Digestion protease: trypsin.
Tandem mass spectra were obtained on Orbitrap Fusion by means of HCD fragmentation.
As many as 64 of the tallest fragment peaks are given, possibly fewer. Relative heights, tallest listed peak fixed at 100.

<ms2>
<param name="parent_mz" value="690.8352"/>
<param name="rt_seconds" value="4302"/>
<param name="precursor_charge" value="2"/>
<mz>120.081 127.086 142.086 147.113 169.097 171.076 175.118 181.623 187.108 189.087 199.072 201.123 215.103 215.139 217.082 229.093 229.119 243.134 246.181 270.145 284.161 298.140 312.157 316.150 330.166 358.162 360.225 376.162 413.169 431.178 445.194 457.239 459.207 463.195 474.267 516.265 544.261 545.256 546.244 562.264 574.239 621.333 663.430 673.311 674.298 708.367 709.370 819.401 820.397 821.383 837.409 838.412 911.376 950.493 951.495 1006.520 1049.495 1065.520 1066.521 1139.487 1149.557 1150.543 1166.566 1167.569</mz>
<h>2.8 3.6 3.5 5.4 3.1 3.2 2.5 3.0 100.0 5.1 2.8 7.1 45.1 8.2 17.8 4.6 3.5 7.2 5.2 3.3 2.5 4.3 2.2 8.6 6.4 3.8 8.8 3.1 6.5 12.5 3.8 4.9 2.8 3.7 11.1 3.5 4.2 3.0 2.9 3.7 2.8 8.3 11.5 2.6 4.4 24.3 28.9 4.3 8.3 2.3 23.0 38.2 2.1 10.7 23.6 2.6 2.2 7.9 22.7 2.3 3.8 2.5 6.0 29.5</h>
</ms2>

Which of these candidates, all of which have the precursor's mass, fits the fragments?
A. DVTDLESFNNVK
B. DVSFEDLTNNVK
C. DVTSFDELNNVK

Option A, DVTDLESFNNVK. Per candidate, the matched b and y ions number 14 for A, 6 for B and 8 for C.

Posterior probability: 0.99
Labelled peaks: 120.081 (imm. F) | 147.113 (y1) | 187.108 (a2) | 189.087 (internal TD-CO) | 199.072 (internal TD-H2O) | 201.123 (internal VT) | 215.103 (b2) | 215.139 (internal LE-CO) | 217.082 (internal TD) | 229.093 (internal NN) | 229.119 (internal DL) | 243.134 (internal LE) | 246.181 (y2) | 298.140 (b3-H2O) | 312.157 (internal TDL-H2O) | 316.150 (b3) | 330.166 (internal TDL) | 358.162 (internal DLE) | 360.225 (y3) | 376.162 (internal FNN) | 413.169 (b4-H2O) | 431.178 (b4) | 445.194 (internal DLES) | 457.239 (y4-NH3) | 459.207 (internal TDLE) | 463.195 (internal SFNN) | 474.267 (y4) | 516.265 (a5) | 544.261 (b5) | 621.333 (y5) | 708.367 (y6) | 819.401 (y7-H2O) | 837.409 (y7) | 950.493 (y8) | 1065.520 (y9) | 1166.566 (y10)